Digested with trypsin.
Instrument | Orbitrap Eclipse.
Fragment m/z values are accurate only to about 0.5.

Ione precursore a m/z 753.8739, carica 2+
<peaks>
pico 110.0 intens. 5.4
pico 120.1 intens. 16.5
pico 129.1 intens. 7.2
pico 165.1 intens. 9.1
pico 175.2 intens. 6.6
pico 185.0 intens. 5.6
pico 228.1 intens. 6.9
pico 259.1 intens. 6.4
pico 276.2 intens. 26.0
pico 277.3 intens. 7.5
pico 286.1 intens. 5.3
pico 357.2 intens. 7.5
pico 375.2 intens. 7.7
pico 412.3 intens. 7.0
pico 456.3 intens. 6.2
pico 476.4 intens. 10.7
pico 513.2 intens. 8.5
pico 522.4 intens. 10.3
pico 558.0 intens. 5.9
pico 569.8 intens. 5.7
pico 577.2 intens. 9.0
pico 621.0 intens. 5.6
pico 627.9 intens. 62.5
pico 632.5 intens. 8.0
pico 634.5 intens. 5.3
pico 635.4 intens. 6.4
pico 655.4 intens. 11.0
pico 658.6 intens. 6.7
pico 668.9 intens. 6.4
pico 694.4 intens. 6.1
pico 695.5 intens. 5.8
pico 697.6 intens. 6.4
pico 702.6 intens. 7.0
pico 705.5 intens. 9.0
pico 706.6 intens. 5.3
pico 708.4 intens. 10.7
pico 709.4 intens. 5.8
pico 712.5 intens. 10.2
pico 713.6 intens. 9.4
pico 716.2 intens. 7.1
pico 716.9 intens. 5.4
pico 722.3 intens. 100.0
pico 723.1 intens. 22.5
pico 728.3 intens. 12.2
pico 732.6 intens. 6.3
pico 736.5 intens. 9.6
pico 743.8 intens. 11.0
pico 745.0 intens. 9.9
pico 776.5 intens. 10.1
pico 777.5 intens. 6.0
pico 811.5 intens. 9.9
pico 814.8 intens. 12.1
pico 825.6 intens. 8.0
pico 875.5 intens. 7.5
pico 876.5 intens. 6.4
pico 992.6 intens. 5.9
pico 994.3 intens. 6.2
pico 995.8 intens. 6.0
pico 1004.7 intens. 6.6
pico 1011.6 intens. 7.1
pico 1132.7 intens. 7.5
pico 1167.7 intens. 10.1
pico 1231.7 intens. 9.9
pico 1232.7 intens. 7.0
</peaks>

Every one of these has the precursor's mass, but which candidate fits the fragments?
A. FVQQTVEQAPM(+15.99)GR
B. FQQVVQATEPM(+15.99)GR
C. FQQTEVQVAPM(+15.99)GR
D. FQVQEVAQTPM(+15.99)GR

FQVQEVAQTPM(+15.99)GR, candidate D. Matched b and y ions: 5 for A, 7 for B, 5 for C and 12 for D.

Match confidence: 0.99
Fragment assignments:
- b_2, 276.2
- y_4, 476.4
- y_7, 776.5
- y_11, 1231.7
- y_6, 705.5
- y_5, 577.2
- b_5, 632.5
- b_3, 375.2
- y_10, 1132.7
- y_8, 875.5
- y_11 13C, 1232.7
- y_1, 175.2
- y_9, 1004.7
- b_2-NH3, 259.1
- y_7 13C, 777.5
- y_6 13C, 706.6